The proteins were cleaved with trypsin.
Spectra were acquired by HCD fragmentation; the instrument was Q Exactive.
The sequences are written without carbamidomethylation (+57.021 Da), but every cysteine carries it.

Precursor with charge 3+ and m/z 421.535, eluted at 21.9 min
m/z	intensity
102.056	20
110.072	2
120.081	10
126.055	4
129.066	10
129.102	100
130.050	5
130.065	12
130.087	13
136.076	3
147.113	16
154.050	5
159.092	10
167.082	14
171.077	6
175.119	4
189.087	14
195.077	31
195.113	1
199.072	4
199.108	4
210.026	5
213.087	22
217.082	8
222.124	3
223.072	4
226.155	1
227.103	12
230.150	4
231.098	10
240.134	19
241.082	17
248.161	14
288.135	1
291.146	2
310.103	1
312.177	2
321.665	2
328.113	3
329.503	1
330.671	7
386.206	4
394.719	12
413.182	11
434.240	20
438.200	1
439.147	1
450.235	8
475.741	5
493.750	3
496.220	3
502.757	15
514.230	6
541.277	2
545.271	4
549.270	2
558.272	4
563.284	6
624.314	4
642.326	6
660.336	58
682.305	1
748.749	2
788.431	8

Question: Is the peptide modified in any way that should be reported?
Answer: No modifications to list.

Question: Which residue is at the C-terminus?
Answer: That is lysine (K).

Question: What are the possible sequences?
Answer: EESEKPEWTK
Chance of being right: 99%

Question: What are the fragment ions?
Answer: 129.102 (y1-H2O+); 660.336 (y5+); 102.056 (a1+); 434.240 (y3+); 241.082 (b2-H2O+); 147.113 (y1+); 502.757 (y8++); 189.087 (internal-ES-CO); 248.161 (y2+); 130.087 (y1-NH3+); 394.719 (y6++); 227.103 (internal-PE); 413.182 (internal-PEW); 159.092 (imm W); 231.098 (a2+); 217.082 (internal-ES); 788.431 (y6+); 450.235 (y7-H2O++); 330.671 (y5++); 514.230 (internal-PEWT); 563.284 (y4+); 642.326 (y5-H2O+); 199.072 (internal-ES-H2O); 545.271 (y4-H2O+); 386.206 (y6-NH3++); 230.150 (y2-H2O+); 558.272 (y9-H2O++); 199.108 (internal-PE-CO); 493.750 (y8-H2O++); 328.113 (b3-H2O+); 321.665 (y5-H2O++); 541.277 (internal-KPEW); 226.155 (internal-KP); 288.135 (internal-WT); 682.305 (b6-H2O+)